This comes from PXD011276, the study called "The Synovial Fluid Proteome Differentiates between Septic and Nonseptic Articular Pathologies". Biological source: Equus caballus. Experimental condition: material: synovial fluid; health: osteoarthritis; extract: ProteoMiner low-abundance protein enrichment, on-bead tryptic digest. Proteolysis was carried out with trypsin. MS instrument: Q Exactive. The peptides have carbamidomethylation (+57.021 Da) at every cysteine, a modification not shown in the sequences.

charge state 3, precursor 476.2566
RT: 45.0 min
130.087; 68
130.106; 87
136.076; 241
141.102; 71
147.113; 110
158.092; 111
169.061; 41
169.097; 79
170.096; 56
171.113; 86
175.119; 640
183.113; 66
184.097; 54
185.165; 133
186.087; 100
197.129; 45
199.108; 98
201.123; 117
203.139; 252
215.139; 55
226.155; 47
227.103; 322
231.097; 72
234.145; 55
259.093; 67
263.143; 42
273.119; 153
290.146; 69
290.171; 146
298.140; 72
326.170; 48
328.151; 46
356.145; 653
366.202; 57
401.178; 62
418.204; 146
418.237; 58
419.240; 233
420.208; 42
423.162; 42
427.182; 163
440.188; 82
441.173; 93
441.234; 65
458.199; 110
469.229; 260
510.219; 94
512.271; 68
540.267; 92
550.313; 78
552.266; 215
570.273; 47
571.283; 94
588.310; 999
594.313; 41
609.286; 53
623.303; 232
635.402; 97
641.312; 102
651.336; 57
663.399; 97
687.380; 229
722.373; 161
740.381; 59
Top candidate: APEELTVVLGQDR, very strong
Calculated mass: 1425.7464 Da
Precursor mass error: +1.1 ppm
Intensity explained: 67%
Bond coverage: 10 of 12
Source protein: Coagulation factor XII (F12, F7DGR1)
Position in protein: 417-429
Taxon: Equus caballus
Order not shown by the fragments: A1-P2, L9-G10
Assignments:
* 175.119 = y1
* 290.146 = y2
* 418.204 = y3
* 588.310 = y5
* 687.380 = y6
* 169.097 = b2
* 298.140 = b3
* 427.182 = b4
* 540.267 = b5
* 641.312 = b6
* 740.381 = b7
* 158.092 = y1-NH3
* 273.119 = y2-NH3
* 401.178 = y3-NH3
* 458.199 = y4-NH3
* 571.283 = y5-NH3
* 623.303 = b6-H2O
* 722.373 = b7-H2O
* 141.102 = a2
* 512.271 = a5
* 171.113 = internal-LG
* 183.113 = internal-TV-H2O
* 186.087 = internal-GQ
* 197.129 = internal-LT-H2O
* 199.108 = internal-PE-CO
* 201.123 = internal-TV
* 215.139 = internal-LT
* 227.103 = internal-PE
* 231.097 = internal-EE-CO
* 259.093 = internal-EE
* 356.145 = internal-PEE
* 469.229 = internal-PEEL
* 570.273 = internal-PEELT